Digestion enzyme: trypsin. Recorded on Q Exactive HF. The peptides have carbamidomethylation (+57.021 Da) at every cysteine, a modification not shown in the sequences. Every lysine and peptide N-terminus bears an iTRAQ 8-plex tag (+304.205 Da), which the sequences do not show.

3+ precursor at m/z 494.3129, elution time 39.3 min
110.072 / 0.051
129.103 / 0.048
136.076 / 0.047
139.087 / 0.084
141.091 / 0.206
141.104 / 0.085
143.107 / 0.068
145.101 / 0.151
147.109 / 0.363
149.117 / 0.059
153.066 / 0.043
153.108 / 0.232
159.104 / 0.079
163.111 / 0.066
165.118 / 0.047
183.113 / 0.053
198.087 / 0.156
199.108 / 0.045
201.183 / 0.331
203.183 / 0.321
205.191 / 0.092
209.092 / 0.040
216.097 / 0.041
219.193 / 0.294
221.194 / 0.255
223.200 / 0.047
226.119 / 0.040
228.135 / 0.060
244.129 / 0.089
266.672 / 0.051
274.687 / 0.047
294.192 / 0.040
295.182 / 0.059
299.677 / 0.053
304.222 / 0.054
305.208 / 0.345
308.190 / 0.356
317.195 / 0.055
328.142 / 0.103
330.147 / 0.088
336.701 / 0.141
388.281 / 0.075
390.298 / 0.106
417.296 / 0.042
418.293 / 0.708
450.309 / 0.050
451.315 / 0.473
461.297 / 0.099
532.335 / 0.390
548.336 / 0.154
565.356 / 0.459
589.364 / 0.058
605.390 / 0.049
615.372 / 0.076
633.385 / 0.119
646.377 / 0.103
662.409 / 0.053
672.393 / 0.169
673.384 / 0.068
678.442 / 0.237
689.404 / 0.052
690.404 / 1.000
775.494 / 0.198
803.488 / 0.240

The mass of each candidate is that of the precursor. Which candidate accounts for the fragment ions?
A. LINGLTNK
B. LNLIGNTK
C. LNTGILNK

Select C (LNTGILNK). Match counts for b and y ions: 3 for A, 3 for B and 8 for C.

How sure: 99%
Fragment ions: 198.087 int(NT-H2O); 216.097 int(NT); 228.135 int(LN); 305.208 cleaved tag; 390.298 a1; 418.293 b1; 451.315 y1; 532.335 b2; 548.336 y2-NH3; 565.356 y2; 605.390 a3; 615.372 b3-H2O; 633.385 b3; 662.409 a4; 672.393 b4-H2O; 673.384 b4-NH3; 678.442 y3; 690.404 b4; 775.494 a5; 803.488 b5